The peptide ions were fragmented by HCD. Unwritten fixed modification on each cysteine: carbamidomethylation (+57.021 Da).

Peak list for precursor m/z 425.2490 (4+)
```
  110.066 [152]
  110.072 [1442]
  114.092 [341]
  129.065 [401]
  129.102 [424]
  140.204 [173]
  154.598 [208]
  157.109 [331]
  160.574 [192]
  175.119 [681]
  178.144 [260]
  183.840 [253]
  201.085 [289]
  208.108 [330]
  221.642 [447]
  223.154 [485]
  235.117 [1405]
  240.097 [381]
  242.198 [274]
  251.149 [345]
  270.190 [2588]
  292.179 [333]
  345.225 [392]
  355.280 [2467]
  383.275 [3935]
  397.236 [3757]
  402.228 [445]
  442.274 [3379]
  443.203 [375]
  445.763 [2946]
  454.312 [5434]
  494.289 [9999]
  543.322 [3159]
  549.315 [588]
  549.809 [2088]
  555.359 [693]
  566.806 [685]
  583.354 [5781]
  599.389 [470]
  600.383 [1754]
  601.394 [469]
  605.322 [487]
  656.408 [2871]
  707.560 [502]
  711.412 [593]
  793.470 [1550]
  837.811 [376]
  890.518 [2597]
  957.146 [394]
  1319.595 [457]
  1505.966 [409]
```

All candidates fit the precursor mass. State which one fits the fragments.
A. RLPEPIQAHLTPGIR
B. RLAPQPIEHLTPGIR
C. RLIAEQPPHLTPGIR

Answer: C
Counting the matched b and y ions gives 9 for A, 9 for B and 17 for C.

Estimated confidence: 0.99
Annotation: 175.119 y1, 345.225 y3, 442.274 y4, 221.642 y4²⁺, 543.322 y5, 656.408 y6, 793.470 y7, 397.236 y7²⁺, 890.518 y8, 445.763 y8²⁺, 494.289 y9²⁺, 270.190 b2, 383.275 b3, 454.312 b4, 583.354 b5, 292.179 b5²⁺, 711.412 b6, 157.109 y1-H2O, 549.315 y10-H2O²⁺, 549.809 y10-NH3²⁺, 242.198 a2, 355.280 a3, 555.359 a5, 201.085 internal AE, 223.154 internal HL-CO, 235.117 internal PH, 251.149 internal HL, 110.072 imm H